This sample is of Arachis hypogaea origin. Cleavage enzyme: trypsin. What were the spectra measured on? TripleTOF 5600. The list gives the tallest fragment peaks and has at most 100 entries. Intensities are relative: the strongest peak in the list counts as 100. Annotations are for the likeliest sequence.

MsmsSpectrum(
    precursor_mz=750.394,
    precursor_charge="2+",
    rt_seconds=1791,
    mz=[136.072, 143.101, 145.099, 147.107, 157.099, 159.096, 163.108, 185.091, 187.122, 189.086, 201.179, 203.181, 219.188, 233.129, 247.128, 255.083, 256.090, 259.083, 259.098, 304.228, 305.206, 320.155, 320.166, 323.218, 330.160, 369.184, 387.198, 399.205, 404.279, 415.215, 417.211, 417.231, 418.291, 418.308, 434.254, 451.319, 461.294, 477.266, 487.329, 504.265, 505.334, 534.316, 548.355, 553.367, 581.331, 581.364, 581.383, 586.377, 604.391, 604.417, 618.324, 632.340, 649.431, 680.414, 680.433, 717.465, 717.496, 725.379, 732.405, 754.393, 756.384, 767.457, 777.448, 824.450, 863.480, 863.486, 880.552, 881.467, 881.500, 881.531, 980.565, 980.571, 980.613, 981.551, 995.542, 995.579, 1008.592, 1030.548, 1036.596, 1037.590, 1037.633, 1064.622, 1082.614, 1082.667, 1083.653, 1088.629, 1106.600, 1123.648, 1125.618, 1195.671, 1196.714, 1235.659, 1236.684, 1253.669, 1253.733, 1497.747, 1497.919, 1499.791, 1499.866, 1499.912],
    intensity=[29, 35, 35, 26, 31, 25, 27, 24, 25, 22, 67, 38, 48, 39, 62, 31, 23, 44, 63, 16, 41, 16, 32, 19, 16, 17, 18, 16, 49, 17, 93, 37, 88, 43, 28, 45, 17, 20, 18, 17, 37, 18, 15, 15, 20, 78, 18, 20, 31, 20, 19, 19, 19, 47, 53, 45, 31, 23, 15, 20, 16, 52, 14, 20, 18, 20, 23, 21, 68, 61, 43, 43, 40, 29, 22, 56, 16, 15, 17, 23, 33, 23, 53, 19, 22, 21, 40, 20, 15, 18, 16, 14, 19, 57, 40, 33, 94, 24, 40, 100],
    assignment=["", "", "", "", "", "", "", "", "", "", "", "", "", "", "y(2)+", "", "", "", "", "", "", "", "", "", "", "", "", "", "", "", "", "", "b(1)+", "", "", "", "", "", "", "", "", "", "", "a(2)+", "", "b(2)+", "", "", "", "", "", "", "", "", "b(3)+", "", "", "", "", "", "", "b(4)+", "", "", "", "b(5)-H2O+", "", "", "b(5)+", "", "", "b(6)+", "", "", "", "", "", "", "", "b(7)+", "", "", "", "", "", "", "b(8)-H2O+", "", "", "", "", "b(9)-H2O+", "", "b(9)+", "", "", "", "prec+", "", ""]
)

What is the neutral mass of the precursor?
1498.773 Da, i.e. (m/z − 1.00728) × 2.

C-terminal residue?
The residue is aspartate (D).

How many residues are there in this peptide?
Its length is 11 residues.

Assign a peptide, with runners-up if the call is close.
* [iTRAQ8plex]-IYVSNVGSELD, probability 99%

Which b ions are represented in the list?
b1, b2, b3, b4, b5, b6, b7 and b9.

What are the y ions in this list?
y2.